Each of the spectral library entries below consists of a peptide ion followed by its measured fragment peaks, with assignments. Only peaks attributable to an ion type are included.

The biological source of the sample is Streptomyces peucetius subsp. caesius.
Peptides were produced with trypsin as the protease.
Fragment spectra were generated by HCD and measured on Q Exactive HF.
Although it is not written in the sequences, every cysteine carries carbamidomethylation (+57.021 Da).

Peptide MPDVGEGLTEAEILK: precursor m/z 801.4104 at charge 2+
	129.10/0.26 y1-H2O
	130.09/0.19 y1-NH3
	147.11/0.38 y1
	185.09/0.15 int. PD-CO
	187.07/0.06 int. GE
	201.11/0.18 a2
	213.09/1.00 int. PD
	215.14/0.06 int. LT
	229.10/0.21 b2
	242.19/0.07 y2-H2O
	260.20/0.30 y2
	312.16/0.48 int. PDV
	314.17/0.09 int. AEI
	344.13/0.95 b3
	369.18/0.11 int. PDVG
	373.28/0.12 y3
	415.20/0.47 a4
	431.18/0.07 int. TEAE
	443.19/0.21 b4
	498.22/0.16 int. PDVGE
	502.32/0.10 y4
	573.36/0.22 y5
	702.39/0.14 y6
	726.89/0.06 y14-H2O^2
	735.89/0.30 y14^2
	799.36/0.09 b8
	803.45/0.25 y7
	916.53/0.14 y8
	973.56/0.53 y9
	1102.59/0.20 y10
	1159.62/0.88 y11
	1229.53/0.07 b12
	1258.70/0.28 y12
	1373.72/0.27 y13
	1470.76/0.13 y14
Confidence: firm

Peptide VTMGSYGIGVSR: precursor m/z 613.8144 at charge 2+
	86.10/0.31 imm L/I
	104.05/0.39 imm M
	158.09/0.12 y1-NH3
	173.13/0.45 a2
	175.12/0.82 y1
	183.11/0.22 b2-H2O
	201.12/0.28 b2
	262.15/0.13 y2
	418.24/0.35 y4
	531.33/0.14 y5
	588.35/0.50 y6
	751.41/0.27 y7
	838.44/0.32 y8
	895.46/1.00 y9
	1026.51/0.55 y10
Confidence: firm

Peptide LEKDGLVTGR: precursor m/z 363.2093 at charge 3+
	84.04/0.07 imm E-H2O
	84.08/0.30 imm K-NH3
	86.10/1.00 imm L/I
	102.06/0.06 imm E
	112.09/0.06 imm R-NH3
	143.12/0.13 int. GL-CO
	158.09/0.12 y1-NH3
	171.11/0.06 int. GL
	175.12/0.44 y1
	201.12/0.04 int. VT
	215.11/0.07 y2-NH3
	215.14/0.09 a2
	232.14/0.19 y2
	243.13/0.04 b2
	244.13/0.05 int. KD
	316.16/0.07 y3-NH3
	333.19/0.88 y3
	414.24/0.09 y8-H2O^2
	423.25/0.05 y8^2
	432.26/0.31 y4
	478.76/0.04 y9-H2O^2
	602.36/0.11 y6
	656.37/0.07 b6
	717.39/0.13 y7
Confidence: firm

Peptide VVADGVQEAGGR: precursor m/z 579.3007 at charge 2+
	112.09/0.03 imm R-NH3
	143.12/0.05 int. VA-CO
	158.09/0.06 y1-NH3
	159.08/0.04 int. AD-CO
	171.11/0.03 int. VA
	171.15/1.00 a2
	175.12/0.12 y1
	187.07/0.05 int. AD
	199.14/0.44 b2
	201.09/0.02 int. EA
	244.09/0.06 int. ADG
	289.16/0.08 y3
	360.20/0.15 y4
	442.23/0.04 b5
	489.24/0.15 y5
	599.29/0.05 y6-H2O
	600.27/0.06 y6-NH3
	617.30/0.30 y6
	716.37/0.05 y7
	773.39/0.35 y8
	871.39/0.03 y9-NH3
	888.42/0.25 y9
	959.45/0.61 y10
	1058.51/0.03 y11
Confidence: firm